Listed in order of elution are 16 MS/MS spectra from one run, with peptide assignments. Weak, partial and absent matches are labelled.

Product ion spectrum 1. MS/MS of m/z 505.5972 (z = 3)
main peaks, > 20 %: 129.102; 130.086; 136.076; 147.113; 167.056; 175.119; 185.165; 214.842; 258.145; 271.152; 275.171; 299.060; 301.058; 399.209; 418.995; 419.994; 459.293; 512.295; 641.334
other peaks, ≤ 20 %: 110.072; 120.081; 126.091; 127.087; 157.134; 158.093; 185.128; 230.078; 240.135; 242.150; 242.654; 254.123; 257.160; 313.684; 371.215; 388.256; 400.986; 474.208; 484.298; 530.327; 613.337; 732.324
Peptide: NRQLENDNAALQK via the M+1 peak
Posterior probability: 0.99
PTMs: none
Share of listed intensity explained: 56%
Neutral mass: 1513.770 Da (M+1 peak)
Order not fixed by the main ion series: N1-R2, N6-N8
Labelled peaks: 129.10: y1-H2O, 130.09: y1-NH3, 147.11: y1, 157.13: AL-CO internal, 185.13: AL internal, 230.08: ND internal, 242.15: QL internal, 254.12: b2-NH3, 257.16: y2-H2O, 258.15: y2-NH3, 271.15: b2, 275.17: y2, 371.22: a3, 388.26: y3, 399.21: b3, 459.29: y4, 484.30: a4, 512.30: b4, 530.33: y5, 613.34: a5, 641.33: b5

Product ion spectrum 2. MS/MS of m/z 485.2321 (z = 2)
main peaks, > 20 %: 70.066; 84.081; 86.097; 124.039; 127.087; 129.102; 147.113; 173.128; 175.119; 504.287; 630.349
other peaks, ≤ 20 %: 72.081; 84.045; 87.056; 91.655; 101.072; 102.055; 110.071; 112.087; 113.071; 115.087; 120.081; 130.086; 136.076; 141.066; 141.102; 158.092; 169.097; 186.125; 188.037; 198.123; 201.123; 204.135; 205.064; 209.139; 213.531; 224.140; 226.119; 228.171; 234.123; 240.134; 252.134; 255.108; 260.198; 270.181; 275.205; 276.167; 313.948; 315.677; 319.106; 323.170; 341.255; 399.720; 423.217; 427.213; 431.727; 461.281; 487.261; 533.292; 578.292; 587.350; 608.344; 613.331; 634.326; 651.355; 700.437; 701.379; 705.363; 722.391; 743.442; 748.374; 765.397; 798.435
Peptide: GM[+15.9949]NFGK[+43.0058]TR
Posterior probability: 0.85
PTMs: oxidation on M2 and carbamylation on K6
Mass error: -0.2 ppm
Share of listed intensity explained: 18%
Neutral mass: 968.450 Da
Order not fixed by the main ion series: G1-M2, G5-K6
Labelled peaks: 87.06: imm. N, 112.09: imm. R-NH3, 120.08: imm. F, 141.07: b2-CH4SO, 158.09: y1-NH3, 175.12: y1, 205.06: b2, 255.11: b3-CH4SO, 276.17: y2, 319.11: b3, 487.26: y4-NH3, 504.29: y4, 634.33: y5-NH3, 651.36: y5, 748.37: y6-NH3, 765.40: y6

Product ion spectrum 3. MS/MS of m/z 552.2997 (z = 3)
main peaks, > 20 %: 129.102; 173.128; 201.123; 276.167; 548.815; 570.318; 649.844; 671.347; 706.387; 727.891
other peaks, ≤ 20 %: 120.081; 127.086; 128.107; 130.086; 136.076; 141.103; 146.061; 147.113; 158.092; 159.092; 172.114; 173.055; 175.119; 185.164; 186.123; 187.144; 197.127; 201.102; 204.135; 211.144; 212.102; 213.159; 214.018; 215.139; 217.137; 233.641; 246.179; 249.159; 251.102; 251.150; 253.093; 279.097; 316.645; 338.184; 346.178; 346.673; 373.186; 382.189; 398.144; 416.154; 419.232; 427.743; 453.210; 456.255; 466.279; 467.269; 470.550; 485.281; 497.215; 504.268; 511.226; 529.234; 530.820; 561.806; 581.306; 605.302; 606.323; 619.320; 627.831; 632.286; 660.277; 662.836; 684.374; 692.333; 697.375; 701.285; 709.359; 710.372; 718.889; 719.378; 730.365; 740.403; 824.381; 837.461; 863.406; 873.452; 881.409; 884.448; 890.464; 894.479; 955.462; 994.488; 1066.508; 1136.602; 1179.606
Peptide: TVISDGK[+43.0058]GPPRVETR
Posterior probability: 0.90
PTMs: carbamylation on K7
Mass error: -1.5 ppm
Share of listed intensity explained: 49%
Neutral mass: 1653.877 Da
Order not fixed by the main ion series: T1-V2, G6-K7, P9-E13
Labelled peaks: 158.09: y1-NH3, 173.06: DG internal, 173.13: a2, 175.12: y1, 185.16: VI-CO internal, 201.12: b2, 213.16: VI internal, 276.17: y2, 419.23: y7-NH3 2+, 427.74: y7 2+, 456.26: y8 2+, 561.81: y10-NH3 2+, 570.32: y10 2+, 619.32: y11-NH3 2+, 627.83: y11 2+, 662.84: y12-NH3 2+, 671.35: y12 2+, 718.89: y13-H2O 2+, 719.38: y13-NH3 2+, 727.89: y13 2+, 740.40: y6-NH3, 837.46: y7-NH3, 894.48: y8-NH3

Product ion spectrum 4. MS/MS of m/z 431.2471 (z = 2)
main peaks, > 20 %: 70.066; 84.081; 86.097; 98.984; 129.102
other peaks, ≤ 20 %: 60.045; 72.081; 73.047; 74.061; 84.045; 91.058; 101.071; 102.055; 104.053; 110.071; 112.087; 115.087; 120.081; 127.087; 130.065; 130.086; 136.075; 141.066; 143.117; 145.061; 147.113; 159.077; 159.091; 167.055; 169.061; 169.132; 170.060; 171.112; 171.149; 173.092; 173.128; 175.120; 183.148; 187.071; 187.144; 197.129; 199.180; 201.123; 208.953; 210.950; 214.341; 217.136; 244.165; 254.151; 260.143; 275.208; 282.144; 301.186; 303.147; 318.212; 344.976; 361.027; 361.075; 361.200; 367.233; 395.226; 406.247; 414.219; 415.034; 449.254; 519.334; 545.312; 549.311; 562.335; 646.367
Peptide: EGLLMK[+43.0058]K
Posterior probability: 0.90
PTMs: carbamylation on K6
Mass error: +0.8 ppm
Share of listed intensity explained: 51%
Neutral mass: 860.480 Da
Order not fixed by the main ion series: E1-G2
Labelled peaks: 84.05: imm. E-H2O, 84.08: imm. K-NH3, 86.10: imm. L/I, 102.06: a1, 104.05: imm. M, 129.10: y1-H2O, 130.09: y1-NH3, 147.11: y1, 159.08: a2, 169.06: b2-H2O, 187.07: b2, 282.14: b3-H2O, 301.19: y2-NH3, 318.21: y2, 395.23: b4-H2O, 449.25: y3, 545.31: y4-NH3, 562.34: y4

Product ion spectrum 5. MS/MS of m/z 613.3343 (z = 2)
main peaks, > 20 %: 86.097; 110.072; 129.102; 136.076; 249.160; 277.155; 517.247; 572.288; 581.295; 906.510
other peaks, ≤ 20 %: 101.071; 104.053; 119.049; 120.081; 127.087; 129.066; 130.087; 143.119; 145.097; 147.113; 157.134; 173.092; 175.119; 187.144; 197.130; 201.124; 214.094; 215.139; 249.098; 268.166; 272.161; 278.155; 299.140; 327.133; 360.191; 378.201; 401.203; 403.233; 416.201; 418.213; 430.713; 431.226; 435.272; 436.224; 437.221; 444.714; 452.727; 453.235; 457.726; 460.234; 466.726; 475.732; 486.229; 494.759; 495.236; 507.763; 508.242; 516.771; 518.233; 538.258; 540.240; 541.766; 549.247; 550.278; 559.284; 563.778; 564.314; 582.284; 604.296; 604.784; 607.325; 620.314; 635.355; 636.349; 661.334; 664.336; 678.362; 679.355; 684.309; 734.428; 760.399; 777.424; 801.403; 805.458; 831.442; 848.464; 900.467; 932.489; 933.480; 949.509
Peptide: YLTAVAK[+43.0058]GTMK
Posterior probability: 0.90
PTMs: carbamylation on K7
Mass error: +0.3 ppm
Share of listed intensity explained: 51%
Neutral mass: 1224.654 Da
Order not fixed by the main ion series: Y1-L2, G8-T9
Labelled peaks: 86.10: imm. L/I, 104.05: imm. M, 129.10: y1-H2O, 130.09: y1-NH3, 136.08: imm. Y, 145.10: TA-CO internal, 147.11: y1, 173.09: TA internal, 187.14: LT-CO internal, 197.13: LT-H2O internal, 215.14: LT internal, 249.16: a2, 272.16: TAV internal, 277.16: b2, 278.16: y2, 360.19: b3-H2O, 378.20: b3, 418.21: y4-H2O, 431.23: b4-H2O, 436.22: y4, 607.33: y5, 661.33: y6-NH3, 678.36: y6, 760.40: y7-NH3, 777.42: y7, 831.44: y8-NH3, 848.46: y8, 932.49: y9-NH3, 949.51: y9

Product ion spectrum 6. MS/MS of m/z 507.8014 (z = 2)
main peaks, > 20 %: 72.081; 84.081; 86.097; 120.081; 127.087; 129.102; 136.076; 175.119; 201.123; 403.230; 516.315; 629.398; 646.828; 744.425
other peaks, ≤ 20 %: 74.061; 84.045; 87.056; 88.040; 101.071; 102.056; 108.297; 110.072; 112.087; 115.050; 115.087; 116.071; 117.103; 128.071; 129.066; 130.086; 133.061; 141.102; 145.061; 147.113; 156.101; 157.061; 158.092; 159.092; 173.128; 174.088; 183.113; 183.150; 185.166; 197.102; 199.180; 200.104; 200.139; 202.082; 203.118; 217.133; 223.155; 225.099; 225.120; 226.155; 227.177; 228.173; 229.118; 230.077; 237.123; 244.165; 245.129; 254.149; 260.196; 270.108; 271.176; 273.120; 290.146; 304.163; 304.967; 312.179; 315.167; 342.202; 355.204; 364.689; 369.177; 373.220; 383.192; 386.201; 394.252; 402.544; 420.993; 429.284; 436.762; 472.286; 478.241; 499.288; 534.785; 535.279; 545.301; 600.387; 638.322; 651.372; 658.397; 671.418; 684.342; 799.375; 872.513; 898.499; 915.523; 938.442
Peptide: VK[+43.0058]DLIIDR
Posterior probability: 0.65
Runners-up: [+43.0058]-VKDLIIDR [0.25]
Neutral mass: 1013.588 Da
Labelled peaks for the first candidate: 72.08: imm. V, 86.10: imm. L/I, 88.04: imm. D, 112.09: imm. R-NH3, 158.09: y1-NH3, 175.12: y1, 199.18: LI-CO internal, 201.12: DL-CO internal, 227.18: LI internal, 229.12: DL internal, 254.15: b2-NH3, 271.18: b2, 273.12: y2-NH3, 290.15: y2, 342.20: DLI internal, 369.18: b3-NH3, 386.20: b3, 403.23: y3, 499.29: b4, 516.32: y4, 629.40: y5, 744.43: y6, 898.50: y7-NH3, 915.52: y7

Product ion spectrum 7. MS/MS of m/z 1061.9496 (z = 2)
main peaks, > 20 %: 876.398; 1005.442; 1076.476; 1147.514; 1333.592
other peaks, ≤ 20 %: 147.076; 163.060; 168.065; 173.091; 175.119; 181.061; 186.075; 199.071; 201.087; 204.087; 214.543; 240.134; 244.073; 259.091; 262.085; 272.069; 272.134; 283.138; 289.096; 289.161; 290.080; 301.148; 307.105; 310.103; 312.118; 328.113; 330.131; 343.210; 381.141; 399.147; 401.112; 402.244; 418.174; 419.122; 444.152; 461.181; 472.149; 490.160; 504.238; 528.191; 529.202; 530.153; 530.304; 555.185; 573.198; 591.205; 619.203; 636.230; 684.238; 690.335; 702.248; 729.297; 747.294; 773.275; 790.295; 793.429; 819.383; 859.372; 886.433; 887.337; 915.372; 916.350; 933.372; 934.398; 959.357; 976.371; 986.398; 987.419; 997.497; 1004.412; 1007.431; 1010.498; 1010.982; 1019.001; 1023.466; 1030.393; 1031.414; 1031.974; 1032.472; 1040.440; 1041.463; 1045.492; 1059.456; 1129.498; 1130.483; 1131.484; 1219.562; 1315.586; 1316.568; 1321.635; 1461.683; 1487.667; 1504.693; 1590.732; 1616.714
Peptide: AEEC[+57.0215]EK[+43.0058]WAAEGEC[+57.0215]QINR
Posterior probability: 0.90
PTMs: carbamidomethylation on C4, carbamylation on K6 and carbamidomethylation on C13
Mass error: +0.1 ppm
Share of listed intensity explained: 73%
Neutral mass: 2121.885 Da
Order not fixed by the main ion series: A1-E2
Labelled peaks: 173.09: a2, 175.12: y1, 201.09: b2, 259.09: EE internal, 262.09: EC[+57.0215]-CO internal, 272.07: EC[+57.0215]-H2O internal, 272.13: y2-NH3, 283.14: EK[+43.0058]-H2O internal, 289.10: C[+57.0215]Q internal, 289.16: y2, 290.08: EC[+57.0215] internal, 301.15: EK[+43.0058] internal, 312.12: b3-H2O, 330.13: b3, 401.11: EEC[+57.0215]-H2O internal, 402.24: y3, 419.12: EEC[+57.0215] internal, 461.18: C[+57.0215]EK[+43.0058] internal, 472.15: b4-H2O, 490.16: b4, 530.30: y4, 591.21: a5, 619.20: b5, 690.34: y5, 773.28: b6-NH3, 790.30: b6, 819.38: y6, 859.37: y7-NH3, 876.40: y7, 959.36: b7-NH3, 1005.44: y8, 1030.39: b8-NH3, 1059.46: y9-NH3, 1076.48: y9, 1129.50: y10-H2O, 1130.48: y10-NH3, 1131.48: y10-NH3 iso1, 1147.51: y10, 1315.59: y11-H2O, 1316.57: y11-NH3, 1333.59: y11, 1487.67: y12-NH3, 1504.69: y12, 1616.71: y13-NH3

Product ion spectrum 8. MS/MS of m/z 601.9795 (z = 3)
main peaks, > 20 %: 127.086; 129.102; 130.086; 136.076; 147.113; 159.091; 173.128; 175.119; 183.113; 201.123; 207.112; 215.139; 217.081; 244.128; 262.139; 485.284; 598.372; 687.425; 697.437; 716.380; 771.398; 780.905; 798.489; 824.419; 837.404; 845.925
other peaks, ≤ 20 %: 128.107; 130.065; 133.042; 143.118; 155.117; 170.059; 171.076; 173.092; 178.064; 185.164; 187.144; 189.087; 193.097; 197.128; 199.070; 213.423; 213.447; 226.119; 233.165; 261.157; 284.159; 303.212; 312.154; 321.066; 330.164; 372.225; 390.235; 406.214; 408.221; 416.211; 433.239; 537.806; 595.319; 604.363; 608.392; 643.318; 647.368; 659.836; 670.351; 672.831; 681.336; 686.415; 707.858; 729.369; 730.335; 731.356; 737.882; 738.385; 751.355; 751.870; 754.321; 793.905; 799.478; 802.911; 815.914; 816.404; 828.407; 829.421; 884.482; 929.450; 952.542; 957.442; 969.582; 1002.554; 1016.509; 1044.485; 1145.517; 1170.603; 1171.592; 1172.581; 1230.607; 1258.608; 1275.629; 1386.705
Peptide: [+43.0058]-ISELEDRWQTLKDK
Posterior probability: 0.45
Neutral mass: 1802.917 Da
Labelled peaks: 129.10: a1, 130.09: y1-NH3, 147.11: y1, 159.09: imm. W, 226.12: b2-H2O, 244.13: b2, 262.14: y2, 312.15: SEL-H2O internal, 330.16: SEL internal, 372.23: y3-H2O, 390.24: y3, 537.81: y8 2+, 595.32: y9 2+, 604.36: y5, 659.84: y10 2+, 707.86: b11 2+, 716.38: y11 2+, 730.34: b6, 780.91: y12 2+, 815.91: y13-NH3 2+, 824.42: y13 2+, 829.42: b13 2+

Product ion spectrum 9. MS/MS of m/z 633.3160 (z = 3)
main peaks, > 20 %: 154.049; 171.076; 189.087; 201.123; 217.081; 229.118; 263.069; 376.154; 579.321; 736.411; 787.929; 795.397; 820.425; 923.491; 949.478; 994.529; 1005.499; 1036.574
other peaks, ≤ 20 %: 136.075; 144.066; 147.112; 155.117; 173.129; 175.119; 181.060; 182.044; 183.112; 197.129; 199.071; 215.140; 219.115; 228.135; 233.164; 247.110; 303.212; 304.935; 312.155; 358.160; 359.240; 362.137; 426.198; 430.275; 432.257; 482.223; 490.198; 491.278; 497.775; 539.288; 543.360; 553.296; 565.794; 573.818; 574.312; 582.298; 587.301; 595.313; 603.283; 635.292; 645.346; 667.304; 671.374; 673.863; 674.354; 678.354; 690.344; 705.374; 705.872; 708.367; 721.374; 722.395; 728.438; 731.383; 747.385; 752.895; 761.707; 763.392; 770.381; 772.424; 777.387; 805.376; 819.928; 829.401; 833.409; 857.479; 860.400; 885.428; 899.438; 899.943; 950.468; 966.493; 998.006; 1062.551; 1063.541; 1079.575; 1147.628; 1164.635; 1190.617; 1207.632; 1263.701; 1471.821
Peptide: unidentified
Neutral mass: 1896.926 Da

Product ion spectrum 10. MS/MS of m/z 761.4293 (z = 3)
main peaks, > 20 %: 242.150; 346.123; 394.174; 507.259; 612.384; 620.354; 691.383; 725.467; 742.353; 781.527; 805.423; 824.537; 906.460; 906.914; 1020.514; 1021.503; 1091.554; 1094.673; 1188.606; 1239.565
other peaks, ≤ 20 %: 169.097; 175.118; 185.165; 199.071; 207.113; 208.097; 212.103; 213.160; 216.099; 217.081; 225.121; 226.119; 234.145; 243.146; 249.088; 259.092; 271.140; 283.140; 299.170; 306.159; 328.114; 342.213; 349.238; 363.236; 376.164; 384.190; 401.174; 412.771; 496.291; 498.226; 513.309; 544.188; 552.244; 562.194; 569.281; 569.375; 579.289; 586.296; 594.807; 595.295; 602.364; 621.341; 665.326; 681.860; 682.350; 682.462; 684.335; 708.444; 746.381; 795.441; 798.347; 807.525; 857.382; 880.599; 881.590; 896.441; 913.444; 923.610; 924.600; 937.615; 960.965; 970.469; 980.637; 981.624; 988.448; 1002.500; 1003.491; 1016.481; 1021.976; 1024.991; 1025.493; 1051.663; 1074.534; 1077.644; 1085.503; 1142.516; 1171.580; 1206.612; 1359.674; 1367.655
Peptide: KNVK[+43.0058]VIVVGNPANTNALIC[+57.0215]SK
Posterior probability: 0.90
PTMs: carbamylation on K4 and carbamidomethylation on C19
Mass error: +3.7 ppm
Share of listed intensity explained: 54%
Neutral mass: 2281.266 Da
Order not fixed by the main ion series: K1-N2, S20-K21
Labelled peaks: 169.10: PA internal, 185.17: VI-CO internal, 212.10: NP internal, 213.16: VI internal, 216.10: NT internal, 226.12: b2-NH3, 234.15: y2, 243.15: b2, 271.14: VGN internal, 283.14: NPA internal, 299.17: NAL internal, 342.21: b3, 363.24: b6 2+, 376.16: y3-H2O, 384.19: PANT internal, 394.17: y3, 412.77: b7 2+, 496.29: b4-NH3, 507.26: y4, 513.31: b4, 586.30: y11-NH3 2+, 594.81: y11 2+, 612.38: b5, 620.35: y5, 691.38: y6, 708.44: b6-NH3, 725.47: b6, 805.42: y7, 824.54: b7, 906.46: y8, 923.61: b8, 980.64: b9, 1002.50: y9-H2O, 1003.49: y9-NH3, 1020.51: y9, 1074.53: y10-NH3, 1077.64: b10-NH3, 1091.55: y10, 1094.67: b10, 1171.58: y11-NH3, 1188.61: y11, 1359.67: y13

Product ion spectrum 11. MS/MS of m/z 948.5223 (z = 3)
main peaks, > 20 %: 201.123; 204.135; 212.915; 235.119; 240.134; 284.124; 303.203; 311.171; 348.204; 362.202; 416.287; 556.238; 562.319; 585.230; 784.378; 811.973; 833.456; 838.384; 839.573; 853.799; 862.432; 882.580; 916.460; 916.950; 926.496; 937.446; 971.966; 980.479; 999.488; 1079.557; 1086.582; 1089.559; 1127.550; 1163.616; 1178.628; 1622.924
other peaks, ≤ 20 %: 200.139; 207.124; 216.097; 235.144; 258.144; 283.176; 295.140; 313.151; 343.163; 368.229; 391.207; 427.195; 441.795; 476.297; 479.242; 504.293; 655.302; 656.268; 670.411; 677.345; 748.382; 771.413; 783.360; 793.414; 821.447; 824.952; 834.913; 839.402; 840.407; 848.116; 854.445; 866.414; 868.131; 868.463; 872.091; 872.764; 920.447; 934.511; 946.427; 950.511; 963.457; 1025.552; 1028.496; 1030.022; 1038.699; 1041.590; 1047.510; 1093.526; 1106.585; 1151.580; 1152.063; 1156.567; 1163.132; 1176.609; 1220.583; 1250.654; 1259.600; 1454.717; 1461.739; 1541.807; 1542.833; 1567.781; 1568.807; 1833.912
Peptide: IKPHLMTEEVPADWDAKPVK[+43.0058]VLVGK
Posterior probability: 0.25
Neutral mass: 2842.545 Da
Labelled peaks: 204.14: y2, 303.20: y3, 416.29: y4, 441.80: y8 2+, 476.30: b4, 824.95: y15-NH3 2+, 868.13: y23 3+, 868.46: y23 3+ iso1, 882.58: y8, 950.51: b8, 1030.02: b18 2+, 1079.56: b9, 1178.63: b10, 1461.74: b13

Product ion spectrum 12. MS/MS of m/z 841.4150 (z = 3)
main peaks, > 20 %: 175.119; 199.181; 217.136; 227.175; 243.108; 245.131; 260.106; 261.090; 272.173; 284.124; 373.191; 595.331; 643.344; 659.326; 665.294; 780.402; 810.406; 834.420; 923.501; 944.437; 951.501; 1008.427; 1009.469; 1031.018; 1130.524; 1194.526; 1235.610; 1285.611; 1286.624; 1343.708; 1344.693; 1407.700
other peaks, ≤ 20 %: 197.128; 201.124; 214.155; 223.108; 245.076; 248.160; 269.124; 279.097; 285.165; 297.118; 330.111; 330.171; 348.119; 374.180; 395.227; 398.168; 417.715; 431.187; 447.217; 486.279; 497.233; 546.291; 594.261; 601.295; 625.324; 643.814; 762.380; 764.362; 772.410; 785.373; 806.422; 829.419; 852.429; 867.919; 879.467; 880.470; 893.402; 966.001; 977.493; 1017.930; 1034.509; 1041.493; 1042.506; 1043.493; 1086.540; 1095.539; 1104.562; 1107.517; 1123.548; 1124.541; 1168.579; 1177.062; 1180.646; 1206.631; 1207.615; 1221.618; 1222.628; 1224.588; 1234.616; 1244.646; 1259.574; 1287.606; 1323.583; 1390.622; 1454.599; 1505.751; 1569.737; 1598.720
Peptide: GNAAFETATHIYGSTNLIHM[+15.9949]ISR via the M+2 peak
Posterior probability: 0.75
Neutral mass: 2521.223 Da (M+2 peak)
Labelled peaks: 175.12: y1, 243.11: b3, 297.12: b4-NH3, 330.17: y5 2+, 595.33: y5-CH4SO, 659.33: y5, 772.41: y6, 829.42: y14 2+, 966.00: y17 2+, 1095.54: b11-H2O, 1180.65: y11-CH4SO, 1244.65: y11, 1259.57: b12-NH3, 1343.71: y12-CH4SO, 1407.70: y12

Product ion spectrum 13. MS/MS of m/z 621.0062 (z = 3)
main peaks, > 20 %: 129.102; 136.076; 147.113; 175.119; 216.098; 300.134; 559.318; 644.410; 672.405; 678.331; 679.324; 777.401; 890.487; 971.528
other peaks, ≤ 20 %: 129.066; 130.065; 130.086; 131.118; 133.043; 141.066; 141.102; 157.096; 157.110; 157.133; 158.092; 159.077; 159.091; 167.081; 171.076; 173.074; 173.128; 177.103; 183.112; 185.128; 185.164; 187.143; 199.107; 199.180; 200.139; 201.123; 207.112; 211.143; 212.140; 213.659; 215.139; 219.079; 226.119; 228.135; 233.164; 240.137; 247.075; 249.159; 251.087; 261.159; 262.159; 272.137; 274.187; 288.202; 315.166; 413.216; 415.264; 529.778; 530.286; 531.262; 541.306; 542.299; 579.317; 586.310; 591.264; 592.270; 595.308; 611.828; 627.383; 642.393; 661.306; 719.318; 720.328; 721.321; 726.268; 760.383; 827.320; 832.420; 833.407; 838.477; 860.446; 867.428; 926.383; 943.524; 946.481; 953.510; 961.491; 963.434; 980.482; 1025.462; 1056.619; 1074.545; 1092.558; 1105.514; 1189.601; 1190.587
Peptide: RTITSIPW[+15.9949]IVFNNQR
Posterior probability: 0.75
Neutral mass: 1859.997 Da
Labelled peaks: 157.11: y1-H2O, 158.09: y1-NH3, 159.09: imm. W, 175.12: y1, 228.14: b4-NH3 2+, 413.22: IPW[+15.9949] internal, 531.26: y4, 541.31: b5-H2O, 542.30: b5-NH3, 559.32: b5, 595.31: y9 2+, 644.41: a6, 661.31: y5-NH3, 672.41: b6, 678.33: y5, 777.40: y6, 890.49: y7, 953.51: b8-H2O, 971.53: b8, 1092.56: y8, 1189.60: y9

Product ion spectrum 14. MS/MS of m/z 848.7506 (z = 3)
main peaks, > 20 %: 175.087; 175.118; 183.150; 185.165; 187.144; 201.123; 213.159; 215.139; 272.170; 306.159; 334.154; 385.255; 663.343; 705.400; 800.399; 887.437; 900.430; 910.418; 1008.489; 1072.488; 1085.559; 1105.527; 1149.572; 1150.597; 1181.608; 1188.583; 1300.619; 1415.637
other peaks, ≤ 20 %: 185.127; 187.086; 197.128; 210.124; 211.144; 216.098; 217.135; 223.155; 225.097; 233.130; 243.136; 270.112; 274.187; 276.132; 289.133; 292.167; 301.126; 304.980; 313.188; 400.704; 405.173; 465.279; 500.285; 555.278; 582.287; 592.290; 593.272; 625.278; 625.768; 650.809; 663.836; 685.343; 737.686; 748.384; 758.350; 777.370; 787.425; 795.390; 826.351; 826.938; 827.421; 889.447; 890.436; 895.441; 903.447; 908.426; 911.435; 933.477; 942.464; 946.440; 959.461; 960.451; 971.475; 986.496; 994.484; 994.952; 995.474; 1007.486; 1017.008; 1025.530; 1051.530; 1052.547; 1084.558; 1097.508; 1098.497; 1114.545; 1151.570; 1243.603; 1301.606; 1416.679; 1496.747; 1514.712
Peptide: AIQAHGGAGM[+15.9949]HSDLPLASFYAWAR via the M+1 peak
Posterior probability: 0.80
Runners-up: AIQAH[+15.9949]GGAGMHSDLPLASFYAWAR via the M+1 peak [0.10]
Neutral mass: 2543.230 Da (M+1 peak)
Labelled peaks for the first candidate: 175.12: y1, 185.13: b2, 313.19: b3, 625.28: b13 2+, 900.43: y7, 910.42: b10, 946.44: y17-NH3 2+, 971.48: y8, 1084.56: y9, 1085.56: y9 iso1, 1181.61: y10, 1496.75: y13

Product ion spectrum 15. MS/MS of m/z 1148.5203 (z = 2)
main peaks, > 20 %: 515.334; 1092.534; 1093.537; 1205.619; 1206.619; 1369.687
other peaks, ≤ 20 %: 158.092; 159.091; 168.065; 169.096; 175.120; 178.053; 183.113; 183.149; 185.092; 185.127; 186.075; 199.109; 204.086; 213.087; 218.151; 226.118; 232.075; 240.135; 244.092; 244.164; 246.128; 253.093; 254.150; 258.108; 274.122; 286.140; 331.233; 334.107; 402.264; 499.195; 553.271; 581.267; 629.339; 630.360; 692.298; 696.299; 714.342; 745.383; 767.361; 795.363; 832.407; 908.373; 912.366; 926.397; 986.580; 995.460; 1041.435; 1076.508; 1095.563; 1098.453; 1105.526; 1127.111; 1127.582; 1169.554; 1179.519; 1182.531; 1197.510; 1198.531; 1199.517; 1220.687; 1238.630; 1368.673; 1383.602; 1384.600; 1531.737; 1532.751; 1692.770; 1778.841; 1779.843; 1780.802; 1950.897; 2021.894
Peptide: LC[+57.0215]AGNSC[+57.0215]YYLPYSDDLGAVR via the M+2 peak
Posterior probability: 0.95
Runners-up: LC[+57.0215]AGN[+0.9840]SC[+57.0215]YYLPYSDDLGAVR via the M+1 peak [0.05]
PTMs: carbamidomethylation on C2 and carbamidomethylation on C7
Share of listed intensity explained: 61%
Neutral mass: 2295.026 Da (M+2 peak)
Order not fixed by the main ion series: L1-C2, A3-N5, S6-C7, L16-V19
Labelled peaks for the first candidate: 158.09: y1-NH3, 175.12: y1, 246.13: a2, 274.12: b2, 286.14: DLG internal, 499.20: b5-NH3, 515.33: y5, 630.36: y6, 745.38: y7, 832.41: y8, 995.46: y9, 1092.53: y10, 1093.54: y10 iso1, 1205.62: y11, 1206.62: y11 iso1, 1368.67: y12, 1369.69: y12 iso1, 1531.74: y13, 1532.75: y13 iso1, 1778.84: y15, 1779.84: y15 iso1

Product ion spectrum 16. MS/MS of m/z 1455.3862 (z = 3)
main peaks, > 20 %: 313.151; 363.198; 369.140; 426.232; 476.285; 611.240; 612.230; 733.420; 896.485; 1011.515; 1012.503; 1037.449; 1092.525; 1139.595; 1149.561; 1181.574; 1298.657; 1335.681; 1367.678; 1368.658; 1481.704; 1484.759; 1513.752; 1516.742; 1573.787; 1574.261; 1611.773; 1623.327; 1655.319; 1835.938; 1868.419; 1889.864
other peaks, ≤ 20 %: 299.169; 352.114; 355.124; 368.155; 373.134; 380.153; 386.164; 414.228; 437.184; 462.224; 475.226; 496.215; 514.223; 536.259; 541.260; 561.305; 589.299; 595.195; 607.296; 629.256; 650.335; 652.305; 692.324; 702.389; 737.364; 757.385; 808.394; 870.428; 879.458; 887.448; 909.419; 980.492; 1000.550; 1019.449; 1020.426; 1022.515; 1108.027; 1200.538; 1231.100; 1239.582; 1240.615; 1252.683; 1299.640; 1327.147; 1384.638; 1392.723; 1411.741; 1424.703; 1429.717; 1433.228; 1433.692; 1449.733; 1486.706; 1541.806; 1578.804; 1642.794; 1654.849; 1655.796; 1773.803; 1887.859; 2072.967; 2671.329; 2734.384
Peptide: QQEQDPTNLYIANLPLYFSEQN[+0.9840]LENM[+15.9949]LKDYGTVISTR via the M+1 peak
Posterior probability: 0.55
Runners-up: QQEQDPTNLYIANLPLYFSEQ[+0.9840]NLENM[+15.9949]LKDYGTVISTR via the M+1 peak [0.15]; QQEQDPTNLYIAN[+0.9840]LPLYFSEQNLENM[+15.9949]LKDYGTVISTR via the M+1 peak [0.10]; QQEQDPTNLYIANLPLYFSEQNLENM[+15.9949]LKDYGTVISTR via the M+2 peak [0.05]
Neutral mass: 4363.137 Da (M+1 peak)
Labelled peaks for the first candidate: 299.17: IAN internal, 313.15: PTN internal, 355.12: EQD-H2O internal, 363.20: y3, 368.16: b3-H2O, 369.14: b3-NH3, 373.13: EQD internal, 386.16: b3, 426.23: PTNL internal, 476.29: y4, 496.22: b4-H2O, 514.22: b4, 561.31: y10-H2O 2+, 589.30: PTNLY internal, 611.24: b5-H2O, 612.23: b5-NH3, 629.26: b5, 733.42: y7, 757.39: y13 2+, 879.46: y8-NH3, 896.49: y8, 1011.52: y9, 1037.45: b9-NH3, 1108.03: y19 2+, 1139.60: y10, 1149.56: y20-CH4SO 2+, 1181.57: y20 2+, 1200.54: b10-NH3, 1252.68: y11, 1384.64: b12-NH3, 1424.70: y24 2+, 1449.73: y25-CH4SO 2+, 1481.70: y25 2+, 1513.75: y13, 1573.79: y27 2+, 1578.80: y14-CH4SO, 1611.77: b14-NH3, 1623.33: y28-CH4SO 2+, 1642.79: y14, 1655.32: y28 2+, 2671.33: y23-CH4SO

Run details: Sample species: Dreissena polymorpha. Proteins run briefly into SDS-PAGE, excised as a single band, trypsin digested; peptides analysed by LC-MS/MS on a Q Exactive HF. Digested with trypsin.